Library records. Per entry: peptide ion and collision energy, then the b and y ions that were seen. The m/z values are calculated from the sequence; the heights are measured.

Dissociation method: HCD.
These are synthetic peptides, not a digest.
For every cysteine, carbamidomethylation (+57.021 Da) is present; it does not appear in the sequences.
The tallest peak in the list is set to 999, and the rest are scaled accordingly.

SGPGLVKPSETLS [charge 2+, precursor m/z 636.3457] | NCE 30
106.050	170	y1
145.061	40	b2
219.134	589	y2
242.114	70	b3
299.135	290	b4
320.182	80	y3
412.219	619	b5
476.759	60	b10 2+
511.287	500	b6
527.282	200	b11 2+
564.319	400	y11 2+
583.824	50	b12 2+
633.309	290	y6
639.382	140	b7
761.404	380	y7
823.467	50	b9
860.472	500	y8
952.510	360	b10
973.556	90	y9
1030.578	140	y10
1053.557	999	b11
1166.642	40	b12

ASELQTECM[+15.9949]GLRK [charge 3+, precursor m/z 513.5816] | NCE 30
147.113	150	y1
159.076	420	b2
288.119	150	b3
303.214	50	y2
390.696	160	y6 2+
401.203	30	b4
455.218	130	y7 2+
473.319	150	y4
505.742	679	y8 2+
529.262	440	b5
569.771	569	y9 2+
620.355	120	y5
626.313	999	y10 2+
690.834	639	y11 2+
734.350	519	y12 2+
780.385	220	y6
909.428	150	y7
1010.476	430	y8
1138.534	80	y9

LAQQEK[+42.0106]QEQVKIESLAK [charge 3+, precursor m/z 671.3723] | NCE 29
147.113	390	y1
185.128	470	b2
218.150	270	y2
313.187	300	b3
418.266	120	y4
547.309	160	y5
572.832	170	y10 2+
636.862	360	y11 2+
660.393	170	y6
721.914	679	y12 2+
786.436	919	y13 2+
788.488	200	y7
850.465	999	y14 2+
868.452	60	b7
897.983	340	b15 2+
914.494	400	y15 2+
950.013	410	y16 2+
1015.615	70	y9
1144.657	140	y10

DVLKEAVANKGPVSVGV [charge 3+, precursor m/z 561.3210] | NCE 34
118.086	450	y1
175.108	999	y2
215.103	270	b2
274.176	70	y3
328.187	90	b3
361.208	20	y4
456.282	30	b4
549.319	10	y12 2+
557.329	20	y6
563.317	40	b11 2+
585.324	80	b5
611.843	20	b12 2+
656.361	140	b6
661.377	20	b13 2+
704.893	30	b14 2+
754.428	10	b15 2+
755.430	100	b7
826.467	40	b8
940.510	30	b9

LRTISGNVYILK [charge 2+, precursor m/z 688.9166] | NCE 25
147.113	440	y1
260.197	679	y2
270.192	40	b2
373.281	190	y3
421.248	150	b8 2+
502.780	330	b9 2+
536.344	100	y4
559.322	250	b10 2+
615.864	50	b11 2+
742.421	80	b7
841.489	410	b8
893.509	40	y8
1004.552	769	b9
1107.641	80	y10
1117.636	999	b10
1230.720	480	b11

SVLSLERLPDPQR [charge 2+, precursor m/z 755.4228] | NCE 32
175.119	80	y1
187.108	20	b2
400.230	999	y3
441.251	30	y7 2+
612.310	20	y5
725.394	20	y6
785.452	30	b7
898.536	20	b8
1110.615	779	b10
1335.727	10	b12

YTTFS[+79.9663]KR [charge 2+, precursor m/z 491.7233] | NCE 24
175.119	120	y1
265.118	809	b2
303.214	310	y2
359.668	360	y5 2+
410.192	559	y6 2+
470.212	120	y3
617.281	170	y4
718.328	999	y5
819.376	250	y6

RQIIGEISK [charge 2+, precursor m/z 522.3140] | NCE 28
147.113	440	y1
234.145	929	y2
284.682	10	b5 2+
285.167	20	b2
347.229	260	y3
349.203	50	b6 2+
398.251	80	b3
405.745	20	b7 2+
449.261	100	b8 2+
476.271	20	y4
511.335	210	b4
533.293	120	y5
568.357	100	b5
646.377	40	y6
697.399	999	b6
759.461	20	y7
810.483	629	b7
887.520	40	y8
897.515	360	b8

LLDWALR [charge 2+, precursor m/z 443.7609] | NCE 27
175.119	40	y1
227.175	150	b2
288.203	20	y2
342.202	60	b3
359.240	90	y3
545.319	270	y4
660.346	999	y5
773.430	200	y6

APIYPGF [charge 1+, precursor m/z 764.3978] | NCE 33
166.086	10	y1
169.097	330	b2
223.108	50	y2
282.181	659	b3
320.160	999	y3
445.245	430	b4
483.224	360	y4
542.297	20	b5
599.319	10	b6
693.361	20	y6

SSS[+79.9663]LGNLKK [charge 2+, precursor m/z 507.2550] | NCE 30
147.113	410	y1
175.071	390	b2
275.208	130	y2
336.724	60	y6 2+
342.070	120	b3
388.292	80	y3
420.223	120	y7 2+
502.335	120	y4
559.356	869	y5
672.440	999	y6
839.439	240	y7

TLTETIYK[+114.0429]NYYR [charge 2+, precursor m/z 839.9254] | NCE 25
175.119	90	y1
215.139	230	b2
316.187	100	b3
338.182	130	y2
445.229	110	b4
501.246	90	y3
510.749	30	y6 2+
546.277	120	b5
567.291	20	y7 2+
615.289	270	y4
617.814	70	y8 2+
659.361	60	b6
682.336	90	y9 2+
732.859	500	y10 2+
789.402	40	y11 2+
822.424	90	b7
857.426	370	y5
1020.490	999	y6
1064.562	60	b8
1133.574	370	y7
1178.605	20	b9
1234.621	430	y8
1341.668	20	b10
1363.664	190	y9
1464.712	300	y10
1504.732	30	b11

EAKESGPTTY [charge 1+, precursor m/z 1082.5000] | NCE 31
182.081	53	y1
201.087	42	b2
283.129	315	y2
329.182	273	b3
384.177	137	y3
458.225	999	b4
481.229	904	y4
538.251	484	y5
545.257	768	b5
602.278	673	b6
625.283	358	y6
699.331	126	b7
754.325	242	y7
882.420	725	y8
901.426	536	b9
953.457	168	y9

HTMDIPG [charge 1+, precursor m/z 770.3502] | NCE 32
173.092	110	y2
239.114	480	b2
370.154	50	b3
485.181	999	b4
598.265	559	b5